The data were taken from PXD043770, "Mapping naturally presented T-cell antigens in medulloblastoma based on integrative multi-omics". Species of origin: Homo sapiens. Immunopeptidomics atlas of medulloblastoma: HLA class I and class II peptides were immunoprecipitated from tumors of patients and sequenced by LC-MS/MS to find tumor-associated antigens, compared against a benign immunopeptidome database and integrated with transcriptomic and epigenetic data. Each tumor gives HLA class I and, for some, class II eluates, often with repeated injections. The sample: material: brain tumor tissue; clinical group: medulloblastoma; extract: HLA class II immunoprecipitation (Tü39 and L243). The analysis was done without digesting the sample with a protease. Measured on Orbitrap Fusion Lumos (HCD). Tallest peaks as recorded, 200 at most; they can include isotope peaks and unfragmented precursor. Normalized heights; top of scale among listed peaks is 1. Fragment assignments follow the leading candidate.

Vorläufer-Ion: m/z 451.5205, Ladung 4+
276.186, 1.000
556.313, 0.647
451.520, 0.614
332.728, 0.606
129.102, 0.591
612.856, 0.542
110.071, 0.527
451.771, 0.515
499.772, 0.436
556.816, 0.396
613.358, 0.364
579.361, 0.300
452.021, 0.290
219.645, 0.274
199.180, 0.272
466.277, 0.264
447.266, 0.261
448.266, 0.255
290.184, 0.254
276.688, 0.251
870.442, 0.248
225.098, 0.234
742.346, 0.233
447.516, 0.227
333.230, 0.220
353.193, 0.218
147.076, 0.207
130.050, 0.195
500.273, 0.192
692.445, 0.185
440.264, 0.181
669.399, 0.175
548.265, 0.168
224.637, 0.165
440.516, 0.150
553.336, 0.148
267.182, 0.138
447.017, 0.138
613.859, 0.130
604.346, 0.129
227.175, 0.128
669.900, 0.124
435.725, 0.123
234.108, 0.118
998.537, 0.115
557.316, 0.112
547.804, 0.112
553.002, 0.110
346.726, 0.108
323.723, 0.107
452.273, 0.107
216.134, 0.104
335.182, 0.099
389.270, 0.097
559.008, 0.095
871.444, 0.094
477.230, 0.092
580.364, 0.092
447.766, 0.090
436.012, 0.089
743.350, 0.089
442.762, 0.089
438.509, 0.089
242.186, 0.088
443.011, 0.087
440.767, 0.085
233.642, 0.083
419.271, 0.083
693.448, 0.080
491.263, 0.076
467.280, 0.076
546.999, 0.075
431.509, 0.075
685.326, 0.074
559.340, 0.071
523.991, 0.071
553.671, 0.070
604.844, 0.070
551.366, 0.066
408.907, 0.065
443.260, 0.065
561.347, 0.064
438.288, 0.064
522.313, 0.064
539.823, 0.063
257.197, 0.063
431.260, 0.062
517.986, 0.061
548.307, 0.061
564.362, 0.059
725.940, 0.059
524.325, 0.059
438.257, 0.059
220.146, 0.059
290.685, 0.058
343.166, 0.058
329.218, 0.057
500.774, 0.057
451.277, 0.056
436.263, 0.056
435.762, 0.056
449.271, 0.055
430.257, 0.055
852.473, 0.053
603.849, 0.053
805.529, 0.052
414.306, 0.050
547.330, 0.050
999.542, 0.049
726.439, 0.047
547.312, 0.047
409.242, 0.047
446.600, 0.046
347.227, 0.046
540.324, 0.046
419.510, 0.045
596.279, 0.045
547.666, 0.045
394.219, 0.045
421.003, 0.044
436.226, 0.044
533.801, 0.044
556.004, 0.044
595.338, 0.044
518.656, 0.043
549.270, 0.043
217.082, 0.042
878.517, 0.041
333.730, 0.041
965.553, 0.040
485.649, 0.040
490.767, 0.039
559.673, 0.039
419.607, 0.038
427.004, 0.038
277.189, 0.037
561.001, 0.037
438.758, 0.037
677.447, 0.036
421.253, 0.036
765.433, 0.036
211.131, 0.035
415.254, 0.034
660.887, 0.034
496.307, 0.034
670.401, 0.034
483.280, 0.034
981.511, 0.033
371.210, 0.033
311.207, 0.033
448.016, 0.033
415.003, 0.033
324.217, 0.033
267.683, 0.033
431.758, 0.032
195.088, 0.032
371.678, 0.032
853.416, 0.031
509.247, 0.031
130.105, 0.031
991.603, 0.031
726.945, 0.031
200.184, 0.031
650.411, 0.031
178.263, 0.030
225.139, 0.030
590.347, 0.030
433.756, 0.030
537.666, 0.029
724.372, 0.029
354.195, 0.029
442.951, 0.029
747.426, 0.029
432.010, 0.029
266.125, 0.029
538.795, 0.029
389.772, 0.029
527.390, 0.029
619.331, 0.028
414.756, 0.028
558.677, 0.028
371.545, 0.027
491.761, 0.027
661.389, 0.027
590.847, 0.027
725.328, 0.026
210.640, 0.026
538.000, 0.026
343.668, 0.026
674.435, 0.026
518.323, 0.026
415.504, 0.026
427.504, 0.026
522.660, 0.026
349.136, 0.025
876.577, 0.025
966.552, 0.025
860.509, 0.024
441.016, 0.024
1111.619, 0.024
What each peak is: 147.076 y1+ +Q, 234.108 y2+ +S, 349.136 y3+ +D, 477.230 y4+ +K, 548.265 y5+ +A, 685.326 y6+ +H, 343.166 y6++, 742.346 y7+ +G, 371.678 y7++, 870.442 y8+ +K, 435.725 y8++, 998.537 y9+ +K, 499.772 y9++, 1111.619 y10+ +I, 556.313 y10++, 371.210 y10+++, 612.856 y11++ +I, 408.907 y11+++, 669.399 y12++ +I, 446.600 y12+++, 725.940 y13++ +I, 556.004 y15+++ +SK, 225.098 b2+ +HS, 353.193 b3+ +K, 466.277 b4+ +I, 233.642 b4++, 579.361 b5+ +I, 290.184 b5++, 692.445 b6+ +I, 346.726 b6++, 805.529 b7+ +I, 419.271 b11+++, 442.951 b12+++ +A, 485.649 b13+++ +K, 523.991 b14+++ +D, 553.002 b15+++ +S, 130.050 y1-NH3+, 217.082 y2-NH3+, 266.125 y5-NH3++, 853.416 y8-NH3+, 981.511 y9-NH3+, 490.767 y9-H2O++, 491.263 y9-NH3++, 547.312 y10-H2O++, 547.804 y10-NH3++, 603.849 y11-H2O++, 604.346 y11-NH3++, 660.887 y12-NH3++, 335.182 b3-H2O+, 224.637 b4-H2O++, 561.347 b5-H2O+, 674.435 b6-H2O+, 551.366 a5+, 447.017 precursor-H2O++++, 447.266 precursor-NH3++++, 451.520 precursor++++, 195.088 internal GH, 199.180 internal II-CO, 216.134 internal SK, 227.175 internal II, 242.186 internal KI, 257.197 internal KK, 311.207 internal SKI-H2O, 329.218 internal SKI, 394.219 internal KGHA, 451.277 internal KKGH, 110.071 immonium H, 200.184 internal II-CO 13C, 225.139 b4-H2O++ 13C, 290.685 b5++ 13C, 343.668 y6++ 13C, 347.227 b6++ 13C, 354.195 b3+ 13C, 371.545 y10+++ 13C, 409.242 y11+++ 13C, 419.607 b11+++ 13C, 436.226 y8++ 13C, 447.516 precursor-NH3++++ 13C, 447.766 precursor-NH3++++ 13C2, 448.016 precursor-NH3++++ 13C3, 451.771 precursor++++ 13C, 452.021 precursor++++ 13C2, 452.273 precursor++++ 13C3, 467.280 b4+ 13C, 491.761 y9-NH3++ 13C, 500.273 y9++ 13C, 500.774 y9++ 13C2, 524.325 b14+++ 13C, 548.307 y10-NH3++ 13C, 549.270 y5+ 13C, 553.336 b15+++ 13C, 553.671 b15+++ 13C2, 556.816 y10++ 13C, 557.316 y10++ 13C2, 580.364 b5+ 13C, 604.844 y11-NH3++ 13C, 613.358 y11++ 13C, 613.859 y11++ 13C2, 661.389 y12-NH3++ 13C, 669.900 y12++ 13C, 670.401 y12++ 13C2, 693.448 b6+ 13C, 726.439 y13++ 13C, 726.945 y13++ 13C2, 743.350 y7+ 13C, 871.444 y8+ 13C, 999.542 y9+ 13C
Top hit: HSKIIIIKKGHAKDSQ
Probability correct: 0.99
Also possible: none
Modified residues: none; Elemental formula: C80H139N25O22; Theoretical neutral mass: 1802.0527 Da; Mass error: +0.1 ppm; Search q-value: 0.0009